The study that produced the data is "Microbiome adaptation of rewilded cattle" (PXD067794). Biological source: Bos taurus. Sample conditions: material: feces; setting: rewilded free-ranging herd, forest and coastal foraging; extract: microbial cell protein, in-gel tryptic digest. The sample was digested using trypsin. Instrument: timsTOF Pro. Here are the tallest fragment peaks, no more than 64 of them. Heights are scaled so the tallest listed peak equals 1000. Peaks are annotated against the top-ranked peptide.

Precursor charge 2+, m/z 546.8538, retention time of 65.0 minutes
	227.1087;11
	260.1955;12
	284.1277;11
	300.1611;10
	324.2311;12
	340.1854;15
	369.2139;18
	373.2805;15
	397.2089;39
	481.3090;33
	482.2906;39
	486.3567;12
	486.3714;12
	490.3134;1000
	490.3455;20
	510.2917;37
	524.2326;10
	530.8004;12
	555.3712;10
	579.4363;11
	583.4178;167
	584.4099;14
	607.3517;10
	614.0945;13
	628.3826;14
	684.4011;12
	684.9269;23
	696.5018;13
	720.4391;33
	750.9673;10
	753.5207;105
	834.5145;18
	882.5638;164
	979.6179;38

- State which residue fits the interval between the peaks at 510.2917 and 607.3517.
  A gap of 97.0600 fits proline (P), residue mass 97.0528.

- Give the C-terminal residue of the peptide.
  Lysine [K].

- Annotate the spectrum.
  260.20 y2 +LK, 373.28 y3 +L, 486.37 y4 +L, 583.42 y5 +P, 696.50 y6 +I, 753.52 y7 +G, 882.56 y8 +E, 979.62 y9 +P, 490.31 y9^2, 340.19 b3 +LPE, 397.21 b4 +G, 510.29 b5 +I, 607.35 b6 +P, 720.44 b7 +L, 481.31 y9-H2O^2, 369.21 a4

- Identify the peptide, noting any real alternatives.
  - LPEGIPLLLK (0.99)

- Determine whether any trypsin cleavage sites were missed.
  None.

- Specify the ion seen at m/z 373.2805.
  The ion observed at m/z 373.2805 is y3. It represents the last 3 residues (LLK), charge 1+.

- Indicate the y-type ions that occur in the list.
  y2, y3, y4, y5, y6, y7, y8 and y9.